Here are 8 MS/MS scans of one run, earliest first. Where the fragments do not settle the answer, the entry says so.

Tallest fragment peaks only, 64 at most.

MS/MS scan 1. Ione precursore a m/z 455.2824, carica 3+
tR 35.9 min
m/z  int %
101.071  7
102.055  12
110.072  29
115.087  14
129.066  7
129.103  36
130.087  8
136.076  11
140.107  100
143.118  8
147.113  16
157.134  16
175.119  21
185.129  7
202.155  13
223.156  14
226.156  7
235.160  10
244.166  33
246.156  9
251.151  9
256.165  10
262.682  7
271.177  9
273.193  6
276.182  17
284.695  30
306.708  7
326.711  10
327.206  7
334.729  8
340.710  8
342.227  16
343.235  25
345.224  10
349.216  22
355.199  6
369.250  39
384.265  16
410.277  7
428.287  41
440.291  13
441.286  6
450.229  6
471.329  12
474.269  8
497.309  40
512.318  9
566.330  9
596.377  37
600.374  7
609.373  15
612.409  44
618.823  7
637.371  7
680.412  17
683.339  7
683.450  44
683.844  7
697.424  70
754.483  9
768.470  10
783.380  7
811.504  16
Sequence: K(prop)K(prop)QVAPEKPVK
Posterior probability: 80%
Could also be: (prop)-KK(prop)QVAPEKPVK (prob. 5%)
Protein: Activated RNA polymerase II transcriptional coactivator p15 (SUB1, P53999); Location: 28-38; Measured neutral mass: 1362.825 Da
What each peak is for the first candidate:
| m/z | ion |
|---|---|
| 101.071 | immonium Q |
| 102.055 | immonium E |
| 129.103 | y1-H2O |
| 130.087 | y1-NH3 |
| 147.113 | y1 |
| 157.134 | a1 |
| 185.129 | b2(2+) |
| 343.235 | y3 |
| 349.216 | y6(2+) |
| 355.199 | int PEK |
| 369.250 | b2 |
| 471.329 | y4 |
| 497.309 | b3 |
| 596.377 | b4 |
| 600.374 | y5 |
| 609.373 | b10(2+) |
| 697.424 | y6 |
| 768.470 | y7 |

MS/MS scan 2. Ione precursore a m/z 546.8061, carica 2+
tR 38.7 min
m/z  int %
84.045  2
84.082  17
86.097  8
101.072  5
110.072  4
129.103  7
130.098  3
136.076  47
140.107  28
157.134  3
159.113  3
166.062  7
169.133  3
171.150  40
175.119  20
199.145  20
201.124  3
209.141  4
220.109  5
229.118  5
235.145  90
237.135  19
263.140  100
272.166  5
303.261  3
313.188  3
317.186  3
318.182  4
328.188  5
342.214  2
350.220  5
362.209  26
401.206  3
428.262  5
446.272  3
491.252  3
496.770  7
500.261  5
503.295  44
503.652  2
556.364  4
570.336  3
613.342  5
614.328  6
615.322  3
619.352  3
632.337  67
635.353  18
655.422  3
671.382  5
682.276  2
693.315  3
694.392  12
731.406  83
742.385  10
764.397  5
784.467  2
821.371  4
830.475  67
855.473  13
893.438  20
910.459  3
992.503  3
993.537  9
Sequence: VYVVEGSK(prop)R
Posterior probability: 90%
Mods: propionylation on K8; Cleavages seen: 7 of 8; Protein: CAAX prenyl protease 1 homolog (ZMPSTE24, O75844); Location: 252-260; Measured neutral mass: 1091.598 Da; Residues the ladder does not order: S7-K8
What each peak is:
| m/z | ion |
|---|---|
| 84.045 | immonium E-H2O |
| 136.076 | immonium Y |
| 171.150 | int VV-CO |
| 175.119 | y1 |
| 199.145 | int VV |
| 201.124 | int VE-CO |
| 229.118 | int VE |
| 235.145 | a2 |
| 263.140 | b2 |
| 328.188 | int VVE |
| 342.214 | y2-NH3 |
| 362.209 | b3 |
| 428.262 | y3-H2O |
| 446.272 | y3 |
| 491.252 | int YVVE |
| 503.295 | y4 |
| 614.328 | y5-H2O |
| 632.337 | y5 |
| 731.406 | y6 |
| 830.475 | y7 |
| 993.537 | y8 |

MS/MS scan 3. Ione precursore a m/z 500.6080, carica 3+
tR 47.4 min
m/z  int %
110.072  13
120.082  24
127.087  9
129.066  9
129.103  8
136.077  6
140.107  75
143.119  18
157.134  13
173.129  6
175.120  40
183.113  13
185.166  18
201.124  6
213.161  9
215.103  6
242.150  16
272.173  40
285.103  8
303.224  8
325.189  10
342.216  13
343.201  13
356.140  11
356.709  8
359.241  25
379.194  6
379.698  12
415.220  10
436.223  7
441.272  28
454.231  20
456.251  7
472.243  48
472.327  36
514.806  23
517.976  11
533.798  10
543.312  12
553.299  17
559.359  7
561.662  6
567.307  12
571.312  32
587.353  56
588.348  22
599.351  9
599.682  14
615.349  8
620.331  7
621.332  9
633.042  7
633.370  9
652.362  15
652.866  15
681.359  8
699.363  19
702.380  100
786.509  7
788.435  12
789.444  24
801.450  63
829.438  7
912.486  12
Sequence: K(prop)GTEVQVDDIK(prop)R
Posterior probability: 45%
Could also be: (prop)-KGTEVQVDDIK(prop)R (prob. 45%)
Protein: RuvB-like 2 (RUVBL2, Q9Y230); Location: 417-428; Measured neutral mass: 1498.802 Da
What each peak is for the first candidate:
| m/z | ion |
|---|---|
| 157.134 | a1 |
| 175.120 | y1 |
| 215.103 | int VD |
| 242.150 | b2 |
| 325.189 | b3-H2O |
| 342.216 | y2-NH3 |
| 343.201 | b3 |
| 359.241 | y2 |
| 454.231 | b4-H2O |
| 456.251 | y7-H2O(2+) |
| 472.243 | b4 |
| 472.327 | y3 |
| 553.299 | b5-H2O |
| 571.312 | b5 |
| 587.353 | y4 |
| 621.332 | y10-NH3(2+) |
| 681.359 | b6-H2O |
| 699.363 | b6 |
| 702.380 | y5 |
| 801.450 | y6 |
| 912.486 | y7-NH3 |

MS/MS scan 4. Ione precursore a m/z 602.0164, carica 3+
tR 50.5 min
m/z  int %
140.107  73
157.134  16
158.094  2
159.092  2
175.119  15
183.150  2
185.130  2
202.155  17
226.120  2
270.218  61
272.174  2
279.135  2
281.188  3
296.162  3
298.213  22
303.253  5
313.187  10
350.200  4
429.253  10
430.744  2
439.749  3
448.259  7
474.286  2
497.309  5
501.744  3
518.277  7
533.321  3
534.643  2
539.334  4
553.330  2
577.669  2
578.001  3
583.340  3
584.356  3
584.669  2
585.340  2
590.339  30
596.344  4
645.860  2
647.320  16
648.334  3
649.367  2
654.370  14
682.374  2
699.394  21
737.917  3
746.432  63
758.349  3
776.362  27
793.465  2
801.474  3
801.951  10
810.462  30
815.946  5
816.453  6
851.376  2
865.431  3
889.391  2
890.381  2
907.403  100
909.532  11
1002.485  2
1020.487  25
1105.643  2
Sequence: K(prop)QK(prop)QNRPIPQWIR
Posterior probability: 80%
Could also be: (prop)-KQK(prop)QNRPIPQWIR (prob. 10%)
Measured neutral mass: 1803.027 Da
What each peak is for the first candidate:
| m/z | ion |
|---|---|
| 157.134 | a1 |
| 158.094 | y1-NH3 |
| 159.092 | immonium W |
| 175.119 | y1 |
| 296.162 | b2-NH3 |
| 313.187 | b2 |
| 350.200 | y5(2+) |
| 439.749 | b6-NH3(2+) |
| 448.259 | b6(2+) |
| 474.286 | y3 |
| 497.309 | b3 |
| 533.321 | y8(2+) |
| 553.330 | b8(2+) |
| 590.339 | y9(2+) |
| 596.344 | parent-NH3(3+) |
| 645.860 | y10-NH3(2+) |
| 654.370 | y10(2+) |
| 682.374 | y5-NH3 |
| 699.394 | y5 |
| 737.917 | y11-NH3(2+) |
| 746.432 | y11(2+) |
| 801.951 | y12-NH3(2+) |
| 810.462 | y12(2+) |
| 909.532 | y7 |
| 1105.643 | b8 |

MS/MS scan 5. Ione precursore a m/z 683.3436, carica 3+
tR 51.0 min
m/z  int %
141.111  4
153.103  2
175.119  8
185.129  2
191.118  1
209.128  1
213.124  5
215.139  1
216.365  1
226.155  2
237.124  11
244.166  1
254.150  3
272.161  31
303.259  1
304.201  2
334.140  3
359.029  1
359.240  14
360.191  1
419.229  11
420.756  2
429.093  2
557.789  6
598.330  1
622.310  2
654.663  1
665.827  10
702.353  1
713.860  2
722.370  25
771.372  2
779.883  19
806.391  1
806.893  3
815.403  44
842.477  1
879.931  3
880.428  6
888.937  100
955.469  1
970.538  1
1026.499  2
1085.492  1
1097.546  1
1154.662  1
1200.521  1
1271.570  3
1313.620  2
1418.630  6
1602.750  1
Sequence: SK(prop)FADLSEAANRNNDALR
Posterior probability: 90%
Mods: propionylation on K2; Cleavages seen: 10 of 17; Protein: Vimentin (VIM, P08670); Location: 293-310; Measured neutral mass: 2047.009 Da; Residues the ladder does not order: S1-K2, A9-R12, N13-D15, A16-L17
What each peak is:
| m/z | ion |
|---|---|
| 175.119 | y1 |
| 185.129 | int AL |
| 237.124 | b4-NH3(2+) |
| 244.166 | a2 |
| 254.150 | b2-H2O |
| 272.161 | b2 |
| 334.140 | int FAD |
| 359.240 | y3 |
| 419.229 | b3 |
| 557.789 | y10(2+) |
| 622.310 | y11(2+) |
| 665.827 | y12(2+) |
| 702.353 | y6 |
| 713.860 | y13-NH3(2+) |
| 722.370 | y13(2+) |
| 771.372 | y14-NH3(2+) |
| 779.883 | y14(2+) |
| 806.391 | y15-H2O(2+) |
| 806.893 | y15-NH3(2+) |
| 815.403 | y15(2+) |
| 879.931 | y16-H2O(2+) |
| 880.428 | y16-NH3(2+) |
| 888.937 | y16(2+) |
| 955.469 | y8-NH3 |
| 1026.499 | y9-NH3 |
| 1097.546 | y10-NH3 |
| 1313.620 | y12-NH3 |

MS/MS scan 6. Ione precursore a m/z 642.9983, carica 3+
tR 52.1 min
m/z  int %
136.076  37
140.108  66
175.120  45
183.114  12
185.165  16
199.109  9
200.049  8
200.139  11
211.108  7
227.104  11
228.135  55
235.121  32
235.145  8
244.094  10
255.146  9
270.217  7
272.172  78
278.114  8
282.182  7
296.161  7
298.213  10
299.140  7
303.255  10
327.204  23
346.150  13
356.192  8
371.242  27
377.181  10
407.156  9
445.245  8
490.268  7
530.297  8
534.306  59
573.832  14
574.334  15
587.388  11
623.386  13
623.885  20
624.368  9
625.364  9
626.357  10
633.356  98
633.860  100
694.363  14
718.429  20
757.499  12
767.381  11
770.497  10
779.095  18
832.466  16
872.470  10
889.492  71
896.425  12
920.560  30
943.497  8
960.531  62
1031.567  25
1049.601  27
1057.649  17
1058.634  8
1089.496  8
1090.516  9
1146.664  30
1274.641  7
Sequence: INVYYNEAAGNK(prop)YVPR
Posterior probability: 90%
Mods: propionylation on K12; Cleavages seen: 13 of 15; Protein: Tubulin beta-2A chain (TUBB2A, Q13885); Location: 47-62; Measured neutral mass: 1925.973 Da; Residues the ladder does not order: I1-N2, Y5-N6
What each peak is:
| m/z | ion |
|---|---|
| 136.076 | immonium Y |
| 175.120 | y1 |
| 200.139 | a2 |
| 211.108 | b2-NH3 |
| 228.135 | b2 |
| 244.094 | int NE |
| 255.146 | y2-NH3 |
| 272.172 | y2 |
| 278.114 | int YN |
| 327.204 | b3 |
| 356.192 | int GNK(prop) |
| 371.242 | y3 |
| 377.181 | int NVY |
| 407.156 | int YNE |
| 445.245 | y7(2+) |
| 490.268 | b4 |
| 534.306 | y4 |
| 718.429 | y5 |
| 767.381 | b6 |
| 832.466 | y6 |
| 872.470 | y7-NH3 |
| 889.492 | y7 |
| 896.425 | b7 |
| 943.497 | y8-NH3 |
| 960.531 | y8 |
| 1031.567 | y9 |

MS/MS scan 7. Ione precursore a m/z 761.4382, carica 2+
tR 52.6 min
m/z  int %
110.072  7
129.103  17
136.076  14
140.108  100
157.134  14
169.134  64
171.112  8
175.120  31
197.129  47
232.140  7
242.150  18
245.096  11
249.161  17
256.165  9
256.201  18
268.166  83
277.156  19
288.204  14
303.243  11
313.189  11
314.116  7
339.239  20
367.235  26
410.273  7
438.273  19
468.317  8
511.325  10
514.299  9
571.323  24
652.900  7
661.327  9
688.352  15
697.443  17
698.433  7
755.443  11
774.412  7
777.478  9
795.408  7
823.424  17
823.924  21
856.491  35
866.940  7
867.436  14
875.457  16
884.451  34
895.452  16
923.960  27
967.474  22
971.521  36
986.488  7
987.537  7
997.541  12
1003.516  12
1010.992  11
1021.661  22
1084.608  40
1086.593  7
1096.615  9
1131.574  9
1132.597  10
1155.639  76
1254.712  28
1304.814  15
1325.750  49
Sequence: PVAVALDTK(prop)GPEIR
Posterior probability: 90%
Mods: propionylation on K9; Cleavages seen: 11 of 13; Protein: Pyruvate kinase PKM (PKM, P14618); Location: 107-120; Measured neutral mass: 1520.862 Da; Residues the ladder does not order: P1-V2, P11-E12
What each peak is:
| m/z | ion |
|---|---|
| 169.134 | a2 |
| 171.112 | int VA |
| 175.120 | y1 |
| 197.129 | b2 |
| 242.150 | int K(prop)G |
| 268.166 | b3 |
| 288.204 | y2 |
| 339.239 | a4 |
| 367.235 | b4 |
| 438.273 | b5 |
| 514.299 | y4 |
| 571.323 | y5 |
| 755.443 | y6 |
| 856.491 | y7 |
| 971.521 | y8 |
| 1084.608 | y9 |
| 1155.639 | y10 |
| 1254.712 | y11 |
| 1325.750 | y12 |

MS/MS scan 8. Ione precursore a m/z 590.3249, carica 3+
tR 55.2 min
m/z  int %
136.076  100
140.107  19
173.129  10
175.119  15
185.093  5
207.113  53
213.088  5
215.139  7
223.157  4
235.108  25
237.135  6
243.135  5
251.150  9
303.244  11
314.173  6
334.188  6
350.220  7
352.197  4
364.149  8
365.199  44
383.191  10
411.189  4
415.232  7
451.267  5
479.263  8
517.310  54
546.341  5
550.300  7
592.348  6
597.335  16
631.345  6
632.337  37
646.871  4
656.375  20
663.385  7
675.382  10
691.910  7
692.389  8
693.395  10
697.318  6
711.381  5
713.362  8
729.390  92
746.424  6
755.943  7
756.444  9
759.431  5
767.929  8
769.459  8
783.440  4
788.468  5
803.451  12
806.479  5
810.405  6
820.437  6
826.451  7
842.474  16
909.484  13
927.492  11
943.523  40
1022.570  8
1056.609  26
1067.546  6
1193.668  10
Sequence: YAEIVHLTLPDGTK(prop)R
Posterior probability: 90%
Mods: propionylation on K14; Cleavages seen: 12 of 14; Protein: V-type proton ATPase subunit B, brain isoform (ATP6V1B2, P21281); Location: 68-82; Measured neutral mass: 1767.953 Da; Residues the ladder does not order: G12-K14
What each peak is:
| m/z | ion |
|---|---|
| 136.076 | immonium Y |
| 175.119 | y1 |
| 185.093 | int PD-CO |
| 207.113 | a2 |
| 213.088 | int PD |
| 215.139 | int LT |
| 223.157 | int HL-CO |
| 235.108 | b2 |
| 237.135 | int VH |
| 243.135 | int EI |
| 251.150 | int HL |
| 314.173 | int AEI |
| 334.188 | int HLT-H2O |
| 350.220 | int IVH |
| 352.197 | int HLT |
| 364.149 | b3 |
| 365.199 | y6(2+) |
| 383.191 | int LPDG |
| 451.267 | int VHLT |
| 479.263 | int EIVH |
| 517.310 | y4 |
| 597.335 | y10(2+) |
| 632.337 | y5 |
| 646.871 | y11(2+) |
| 711.381 | y6-H2O |
| 713.362 | b6 |
| 729.390 | y6 |
| 767.929 | y13(2+) |
| 803.451 | y14(2+) |
| 826.451 | b7 |
| 842.474 | y7 |
| 909.484 | b8-H2O |
| 927.492 | b8 |
| 943.523 | y8 |
| 1022.570 | b9-H2O |
| 1056.609 | y9 |
| 1193.668 | y10 |

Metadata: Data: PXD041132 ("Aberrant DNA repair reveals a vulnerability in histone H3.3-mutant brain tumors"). This one is from Homo sapiens. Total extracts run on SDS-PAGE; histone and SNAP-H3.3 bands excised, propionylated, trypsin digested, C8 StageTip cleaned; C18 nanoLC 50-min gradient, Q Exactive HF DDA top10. Sample details: strain: U2OS; material: cells (histone gel bands from total extract). enzyme=trypsin. The peptide ions were fragmented by HCD; the mass spectrometer was Q Exactive HF.